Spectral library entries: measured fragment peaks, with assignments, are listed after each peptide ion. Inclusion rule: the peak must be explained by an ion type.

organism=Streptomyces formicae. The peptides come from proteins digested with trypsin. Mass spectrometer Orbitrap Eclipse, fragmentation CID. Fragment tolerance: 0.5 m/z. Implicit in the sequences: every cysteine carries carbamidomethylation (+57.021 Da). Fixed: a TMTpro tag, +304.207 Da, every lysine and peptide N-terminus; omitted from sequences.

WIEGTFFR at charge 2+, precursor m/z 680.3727
305.17:17% = y2-NH3 or y5-H2O(2+)
463.28:10% = a1
491.26:48% = b1
604.40:27% = b2
627.34:100% = y5
671.33:53% = prec-H2O(2+)
733.37:93% = b3
756.33:26% = y6
869.42:71% = y7
870.48:14% = y7+i
873.35:14% = b5-H2O
891.41:36% = b5
1020.46:11% = b6-H2O
1038.50:29% = b6
1185.46:21% = b7
Confidence: 0.99

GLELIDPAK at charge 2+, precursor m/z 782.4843
362.17:3% = b1
451.33:10% = y1
475.25:3% = b2
604.31:11% = b3
619.40:100% = y3
717.47:15% = b4
734.47:17% = y4
773.49:6% = prec-H2O(2+)
830.54:21% = b5
847.46:8% = y5
848.30:2% = y5+i
945.59:96% = b6
946.58:11% = b6+i
960.53:5% = y6
1089.66:6% = y7
1113.66:5% = b8
1202.73:2% = y8
Confidence: 0.99

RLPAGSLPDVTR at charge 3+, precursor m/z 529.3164
175.03:5% = y1
375.19:55% = y3
376.21:5% = y3+i
443.82:4% = b6(2+)
500.32:10% = b7(2+)
523.30:8% = prec-H2O(3+)
557.37:6% = b2-NH3
587.35:15% = y5
588.30:4% = y5+i
606.34:100% = b9(2+)
655.93:12% = b10(2+)
700.34:2% = y6
706.46:20% = b11(2+)
844.37:3% = y8
1012.52:4% = y10
Confidence: 0.99

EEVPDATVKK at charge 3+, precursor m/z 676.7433
434.23:7% = b1
442.26:16% = y2(2+)
451.34:19% = y1
491.85:10% = y3(2+)
542.37:8% = y4(2+)
563.24:19% = b2
568.89:8% = y5-H2O(2+)
577.88:100% = y5(2+)
662.36:52% = b3
671.02:6% = prec-H2O(3+)
683.98:16% = y7(2+)
733.65:11% = y8(2+)
789.40:26% = b9(2+)
798.16:16% = y9(2+)
874.44:59% = b5
875.49:15% = b5+i
883.68:8% = y2
927.38:12% = b6-H2O
1046.41:6% = b7
1366.85:11% = y7
Confidence: 0.99

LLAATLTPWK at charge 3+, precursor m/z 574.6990
367.69:84% = y3(2+)
418.18:22% = b1 or y4(2+)
435.65:18% = b6-H2O(2+)
444.32:16% = b6(2+)
451.35:5% = y1
494.76:100% = b7(2+)
525.41:5% = y6(2+)
534.54:8% = b8-H2O(2+)
568.73:35% = prec-H2O(3+)
637.47:15% = y2
734.32:49% = y3
887.55:5% = b6
988.70:38% = b7
Confidence: 0.99

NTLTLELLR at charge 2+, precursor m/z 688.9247
391.21:59% = a1
401.27:44% = y3
419.16:15% = b1
520.34:13% = b2
615.32:21% = b3-H2O
633.39:30% = b3
643.43:19% = y5
679.98:75% = prec-H2O(2+)
716.43:22% = b4-H2O
734.48:31% = b4
744.47:13% = y6
847.48:15% = b5
857.56:23% = y7
958.59:28% = y8 or b6-H2O
976.62:100% = b6
977.70:14% = b6+i
1089.69:45% = b7
1202.68:57% = b8
Confidence: 0.99